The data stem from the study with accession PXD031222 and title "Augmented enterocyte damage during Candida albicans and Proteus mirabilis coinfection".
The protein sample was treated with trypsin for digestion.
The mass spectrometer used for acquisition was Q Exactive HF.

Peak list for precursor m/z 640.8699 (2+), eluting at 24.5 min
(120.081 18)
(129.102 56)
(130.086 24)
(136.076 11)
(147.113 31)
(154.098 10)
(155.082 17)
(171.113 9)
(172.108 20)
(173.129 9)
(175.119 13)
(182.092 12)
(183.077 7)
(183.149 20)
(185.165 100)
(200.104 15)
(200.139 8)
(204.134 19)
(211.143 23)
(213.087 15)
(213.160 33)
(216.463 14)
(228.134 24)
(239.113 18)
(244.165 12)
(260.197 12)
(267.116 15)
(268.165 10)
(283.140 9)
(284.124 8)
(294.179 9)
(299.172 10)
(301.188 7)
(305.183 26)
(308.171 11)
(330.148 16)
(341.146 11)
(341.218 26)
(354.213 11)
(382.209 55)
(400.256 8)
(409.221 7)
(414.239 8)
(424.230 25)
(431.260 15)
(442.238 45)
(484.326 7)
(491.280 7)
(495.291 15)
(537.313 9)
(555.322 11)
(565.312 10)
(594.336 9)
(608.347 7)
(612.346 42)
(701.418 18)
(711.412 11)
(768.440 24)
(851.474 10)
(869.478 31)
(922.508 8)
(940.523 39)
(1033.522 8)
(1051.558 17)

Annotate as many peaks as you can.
{"129.102": "y1-H2O", "130.086": "y1-NH3", "147.113": "y1", "171.113": "internal GL", "172.108": "internal QA-CO", "185.165": "a2", "200.104": "internal QA", "200.139": "internal VQ-CO", "204.134": "y2", "213.160": "b2", "228.134": "internal VQ", "239.113": "internal HT", "299.172": "internal VQA", "305.183": "y3", "308.171": "internal GLH", "341.218": "b3", "409.221": "internal GLHT", "424.230": "y4-H2O", "442.238": "y4", "495.291": "b5-H2O", "537.313": "y5-H2O", "555.322": "y5", "594.336": "y6-H2O", "612.346": "y6", "711.412": "y7", "768.440": "y8", "851.474": "y9-H2O", "869.478": "y9", "922.508": "y10-H2O", "940.523": "y10", "1051.558": "y11-NH3"}

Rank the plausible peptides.
IVQATGVGLHTGK, probability 0.99

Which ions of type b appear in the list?
b2 and b3.

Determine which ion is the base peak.
Peak at m/z 185.165, assigned a2: the first 2 residues (IV), charge 1+, minus CO.

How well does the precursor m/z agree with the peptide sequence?
Error in ppm: +0.3 (calculated m/z 640.8697).